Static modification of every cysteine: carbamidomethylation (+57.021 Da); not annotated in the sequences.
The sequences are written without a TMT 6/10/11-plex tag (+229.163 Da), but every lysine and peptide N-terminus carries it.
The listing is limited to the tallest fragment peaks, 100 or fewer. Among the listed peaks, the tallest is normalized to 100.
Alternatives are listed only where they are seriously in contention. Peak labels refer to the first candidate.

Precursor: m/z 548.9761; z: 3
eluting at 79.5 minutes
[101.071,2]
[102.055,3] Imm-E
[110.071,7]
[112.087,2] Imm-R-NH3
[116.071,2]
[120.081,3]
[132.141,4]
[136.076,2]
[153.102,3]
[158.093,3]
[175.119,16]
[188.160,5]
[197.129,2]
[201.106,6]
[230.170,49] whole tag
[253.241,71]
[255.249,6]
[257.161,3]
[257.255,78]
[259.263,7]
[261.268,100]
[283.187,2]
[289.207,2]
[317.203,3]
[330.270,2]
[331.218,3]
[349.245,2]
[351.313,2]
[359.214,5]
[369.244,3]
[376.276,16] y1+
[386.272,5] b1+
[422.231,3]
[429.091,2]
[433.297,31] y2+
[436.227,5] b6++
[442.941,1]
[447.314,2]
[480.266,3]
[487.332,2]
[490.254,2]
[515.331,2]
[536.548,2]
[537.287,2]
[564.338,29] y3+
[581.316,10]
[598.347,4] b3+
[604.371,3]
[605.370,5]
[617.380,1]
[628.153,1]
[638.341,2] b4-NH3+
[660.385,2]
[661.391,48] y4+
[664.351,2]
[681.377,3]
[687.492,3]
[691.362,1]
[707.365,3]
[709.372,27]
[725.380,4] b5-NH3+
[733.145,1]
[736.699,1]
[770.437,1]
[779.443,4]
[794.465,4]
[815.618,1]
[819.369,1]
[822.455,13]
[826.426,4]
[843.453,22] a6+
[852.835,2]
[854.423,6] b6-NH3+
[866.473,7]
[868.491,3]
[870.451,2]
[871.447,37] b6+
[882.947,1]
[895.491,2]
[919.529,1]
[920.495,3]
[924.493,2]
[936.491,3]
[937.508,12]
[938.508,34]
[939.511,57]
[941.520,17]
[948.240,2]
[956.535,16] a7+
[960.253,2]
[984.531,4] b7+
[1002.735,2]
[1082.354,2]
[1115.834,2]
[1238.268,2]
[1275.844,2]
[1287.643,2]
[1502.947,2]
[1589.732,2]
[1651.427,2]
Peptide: RPDGSEIPMGK
Probability: 99%
Other candidates: none
Molecular formula: C65[13C]8H123N17[15N]2O21S
Theoretical neutral mass: 1643.9071 Da
Precursor error: -0.4 ppm
Intensity explained: 31%
Protein's organism: Mytilus galloprovincialis
Measured neutral mass: 1643.906 Da
Order not fixed by the main ion series: P2-D3, G4-E6

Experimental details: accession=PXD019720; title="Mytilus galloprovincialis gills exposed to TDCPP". The material is from Mytilus galloprovincialis. The sample: run type: fraction series; material: gills; mixed conditions: control, solvent control (acetone) and TDCPP 10 µg/L at 7 and 28 days; extract: high pH reversed-phase peptide fraction; fraction: fraction 5. Enzymatic digestion was performed using trypsin. The instrument in this experiment was LTQ Orbitrap Elite.